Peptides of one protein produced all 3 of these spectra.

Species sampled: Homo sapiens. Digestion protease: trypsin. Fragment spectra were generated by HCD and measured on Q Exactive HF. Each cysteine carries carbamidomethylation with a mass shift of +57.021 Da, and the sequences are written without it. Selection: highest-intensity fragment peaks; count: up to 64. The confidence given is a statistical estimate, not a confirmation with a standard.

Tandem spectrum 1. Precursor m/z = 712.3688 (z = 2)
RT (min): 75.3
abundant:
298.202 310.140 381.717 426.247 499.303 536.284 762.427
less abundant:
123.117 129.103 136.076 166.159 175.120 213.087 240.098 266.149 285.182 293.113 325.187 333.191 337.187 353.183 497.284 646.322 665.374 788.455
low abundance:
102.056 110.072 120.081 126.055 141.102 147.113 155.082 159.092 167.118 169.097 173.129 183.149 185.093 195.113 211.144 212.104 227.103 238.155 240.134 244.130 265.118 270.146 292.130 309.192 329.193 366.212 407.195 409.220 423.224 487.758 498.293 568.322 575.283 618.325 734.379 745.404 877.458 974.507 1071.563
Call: (-17.03)-QQLPPDPPAAPPGR
Estimated confidence: almost certain, 99%
Ions assigned: 141.102 (internal PA-CO), 155.082 (internal PG), 167.118 (internal PP-CO), 169.097 (internal PA), 175.120 (y1), 183.149 (internal LP-CO), 185.093 (internal PD-CO), 195.113 (internal PP), 211.144 (internal LP), 212.104 (a2), 213.087 (internal PD), 240.098 (b2), 240.134 (internal PAA), 266.149 (internal PPA), 310.140 (internal PPD), 325.187 (a3), 329.193 (y3), 333.191 (y7++), 337.187 (internal PPAA), 353.183 (b3), 381.717 (y8++), 407.195 (internal PPDP), 409.220 (y4-NH3), 423.224 (internal LPPD), 426.247 (y4), 487.758 (y10++), 497.284 (y5), 536.284 (y11++), 568.322 (y6), 575.283 (internal PPDPPA), 665.374 (y7), 745.404 (y8-NH3), 762.427 (y8), 877.458 (y9), 974.507 (y10), 1071.563 (y11)

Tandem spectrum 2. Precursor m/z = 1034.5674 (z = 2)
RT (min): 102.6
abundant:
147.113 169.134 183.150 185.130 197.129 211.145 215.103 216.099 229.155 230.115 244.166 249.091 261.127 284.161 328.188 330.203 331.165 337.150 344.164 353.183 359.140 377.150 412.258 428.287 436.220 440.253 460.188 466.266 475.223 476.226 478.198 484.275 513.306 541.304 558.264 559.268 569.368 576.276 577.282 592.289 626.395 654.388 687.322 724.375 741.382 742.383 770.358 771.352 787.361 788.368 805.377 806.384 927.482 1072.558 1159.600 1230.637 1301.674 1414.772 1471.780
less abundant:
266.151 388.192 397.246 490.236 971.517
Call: LPVSSLGLAASTNGSSITPAPK
Estimated confidence: almost certain, 99%
Ions assigned: 147.113 (y1), 183.150 (a2), 211.145 (b2), 230.115 (internal AAS), 244.166 (y2), 266.151 (internal PAP), 284.161 (internal PVS), 331.165 (internal AAST), 397.246 (b4), 412.258 (y4), 466.266 (b5-H2O), 484.275 (b5), 513.306 (y5), 541.304 (internal PVSSLG), 626.395 (y6), 654.388 (b7), 971.517 (y10), 1072.558 (y11), 1159.600 (y12), 1230.637 (y13), 1301.674 (y14), 1471.780 (y16)

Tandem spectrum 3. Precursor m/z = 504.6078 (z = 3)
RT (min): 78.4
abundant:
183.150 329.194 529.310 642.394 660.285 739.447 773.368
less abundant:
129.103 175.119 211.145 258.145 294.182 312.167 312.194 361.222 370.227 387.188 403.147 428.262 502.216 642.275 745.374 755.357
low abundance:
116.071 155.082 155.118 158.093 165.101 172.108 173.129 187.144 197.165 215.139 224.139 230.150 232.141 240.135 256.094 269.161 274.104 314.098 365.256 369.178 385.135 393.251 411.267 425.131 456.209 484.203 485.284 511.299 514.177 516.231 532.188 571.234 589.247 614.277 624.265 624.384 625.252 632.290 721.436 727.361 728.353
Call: KEEDSAIPITVPGR
Estimated confidence: almost certain, 99%
Ions assigned: 155.082 (internal PG), 158.093 (y1-NH3), 165.101 (y3++), 175.119 (y1), 183.150 (internal IP-CO), 187.144 (internal IT-CO), 211.145 (internal IP), 215.139 (internal IT), 230.150 (a2), 232.141 (y2), 240.135 (b2-H2O), 256.094 (internal DSA-H2O), 258.145 (b2), 274.104 (internal DSA), 294.182 (internal PIT-H2O), 312.167 (y3-NH3), 312.194 (internal PIT), 329.194 (y3), 361.222 (y7-H2O++), 369.178 (b3-H2O), 370.227 (y7++), 387.188 (b3), 403.147 (internal EDSA), 428.262 (y4), 484.203 (b4-H2O), 502.216 (b4), 511.299 (y5-H2O), 529.310 (y5), 571.234 (b5-H2O), 589.247 (b5), 624.384 (y6-H2O), 632.290 (a6), 642.275 (b6-H2O), 642.394 (y6), 660.285 (b6), 721.436 (y7-H2O), 739.447 (y7), 745.374 (a7), 755.357 (b7-H2O), 773.368 (b7)

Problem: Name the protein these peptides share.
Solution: AT-rich interactive domain-containing protein 3A (ARID3A, Q99856).

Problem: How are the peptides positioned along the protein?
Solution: QQLPPDPPAAPPGR (25-38), LPVSSLGLAASTNGSSITPAPK (375-396), KEEDSAIPITVPGR (399-412).

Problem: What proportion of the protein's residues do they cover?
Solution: That is 50 of 593 residues, so 8%.